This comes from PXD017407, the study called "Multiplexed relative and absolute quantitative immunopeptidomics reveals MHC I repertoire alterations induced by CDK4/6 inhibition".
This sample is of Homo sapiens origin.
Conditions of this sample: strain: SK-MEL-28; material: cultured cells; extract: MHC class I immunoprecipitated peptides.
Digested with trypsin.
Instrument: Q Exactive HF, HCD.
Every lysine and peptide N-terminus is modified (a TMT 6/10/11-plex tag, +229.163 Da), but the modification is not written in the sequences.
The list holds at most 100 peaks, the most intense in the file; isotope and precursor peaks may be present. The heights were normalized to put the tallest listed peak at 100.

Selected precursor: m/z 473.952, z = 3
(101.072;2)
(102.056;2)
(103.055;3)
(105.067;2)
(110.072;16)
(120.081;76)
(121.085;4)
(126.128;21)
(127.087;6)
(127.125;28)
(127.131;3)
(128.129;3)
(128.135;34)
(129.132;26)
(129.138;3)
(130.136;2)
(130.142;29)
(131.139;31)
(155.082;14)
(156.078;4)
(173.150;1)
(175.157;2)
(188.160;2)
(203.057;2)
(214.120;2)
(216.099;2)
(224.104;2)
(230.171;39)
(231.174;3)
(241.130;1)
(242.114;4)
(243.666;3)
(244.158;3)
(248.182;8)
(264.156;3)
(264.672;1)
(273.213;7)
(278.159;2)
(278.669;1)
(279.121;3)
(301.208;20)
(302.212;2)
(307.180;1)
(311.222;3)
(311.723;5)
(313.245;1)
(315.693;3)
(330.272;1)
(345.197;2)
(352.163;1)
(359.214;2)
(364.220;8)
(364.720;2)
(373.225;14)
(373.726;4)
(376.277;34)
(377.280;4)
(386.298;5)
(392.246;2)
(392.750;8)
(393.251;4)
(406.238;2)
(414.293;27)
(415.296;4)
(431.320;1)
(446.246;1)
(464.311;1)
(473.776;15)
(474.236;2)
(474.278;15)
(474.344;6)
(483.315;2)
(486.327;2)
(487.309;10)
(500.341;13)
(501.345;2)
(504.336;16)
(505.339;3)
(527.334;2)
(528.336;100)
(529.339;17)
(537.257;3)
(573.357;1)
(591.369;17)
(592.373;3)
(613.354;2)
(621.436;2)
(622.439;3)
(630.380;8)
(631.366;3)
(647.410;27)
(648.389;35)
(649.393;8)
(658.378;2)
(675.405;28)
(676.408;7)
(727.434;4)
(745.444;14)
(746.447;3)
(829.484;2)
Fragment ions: 528.34: b3+; 120.08: immonium F; 230.17: tag ion; 648.39: y4+; 376.28: y1+; 128.14: tag reporter; 131.14: tag reporter; 130.14: tag reporter; 675.41: b4+; 127.13: tag reporter; 414.29: b2+; 647.41: a4+; 129.13: tag reporter; 126.13: tag reporter; 301.21: b1+; 529.34: b3+ isotope; 591.37: y3+; 504.34: y2+; 745.44: y5+; 155.08: internal PG; 373.23: y5++; 500.34: a3+; 487.31: y2-NH3+; 630.38: y4-H2O+; 649.39: y4+ isotope; 364.22: y5-H2O++; 676.41: b4+ isotope; 273.21: a1+; 127.09: internal PG-CO; 386.30: a2+; 242.11: internal PGS; 727.43: y5-H2O+; 121.09: immonium F isotope; 415.30: b2+ isotope; 373.73: y5++ isotope; 377.28: y1+ isotope; 129.14: tag reporter; 746.45: y5+ isotope; 231.17: tag ion isotope; 592.37: y3+ isotope; 631.37: y4-NH3+; 127.13: tag reporter; 505.34: y2+ isotope; 128.13: tag reporter; 315.69: y4-H2O++; 244.16: y2-NH3++; 224.10: internal PGS-H2O; 658.38: b4-NH3+; 302.21: b1+ isotope; 486.33: y2-H2O+; 101.07: immonium Q; 501.35: a3+ isotope; 364.72: y5-H2O++ isotope; 130.14: tag reporter; 216.10: internal SQ; 829.48: b6+; 573.36: y3-H2O+
Proposed peptides:
  ALNFPGSQK - near certain
Chemical formula: C59[13C]8H108N14[15N]2O17 | Theoretical neutral mass: 1418.8287 Da | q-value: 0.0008 | Protein: Melanocyte protein PMEL (PMEL, P40967) | Species: Homo sapiens | Specificity: one end was not made by the enzyme